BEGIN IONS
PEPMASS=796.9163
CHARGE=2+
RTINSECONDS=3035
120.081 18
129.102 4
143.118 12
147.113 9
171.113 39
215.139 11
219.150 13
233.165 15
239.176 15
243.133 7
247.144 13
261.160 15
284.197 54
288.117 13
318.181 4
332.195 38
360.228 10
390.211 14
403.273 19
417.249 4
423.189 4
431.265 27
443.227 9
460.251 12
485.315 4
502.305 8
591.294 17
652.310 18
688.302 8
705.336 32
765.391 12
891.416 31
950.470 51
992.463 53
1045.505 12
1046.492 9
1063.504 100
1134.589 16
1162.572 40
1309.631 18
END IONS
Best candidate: VALFVATWNMQGQK (almost certain, 99%)
PTMs: none; Precursor error: -0.0 ppm; Intensity explained: 75%; Bonds covered: 11 of 13; From protein: Phosphatidylinositol polyphosphate 5-phosphatase type IV (INPP5E, Q9NRR6); Measured neutral mass: 1591.818 Da; Order not fixed by the main ion series: V1-A2, G12-Q13
Marked peaks: {"immonium F": 120.081, "y1-H2O": 129.102, "a2": 143.118, "y1": 147.113, "b2": 171.113, "internal-FV-CO": 219.150, "internal-LF-CO": 233.165, "internal-FV": 247.144, "internal-LF": 261.160, "b3": 284.197, "internal-FVA": 318.181, "y3": 332.195, "internal-LFV": 360.228, "a4": 403.273, "b4": 431.265, "y4-NH3": 443.227, "y4": 460.251, "y5": 591.294, "y6-NH3": 688.302, "y6": 705.336, "y7": 891.416, "y8": 992.463, "y9": 1063.504, "y10": 1162.572, "y11": 1309.631}

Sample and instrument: Taxon: Homo sapiens. The data were collected using HCD fragmentation.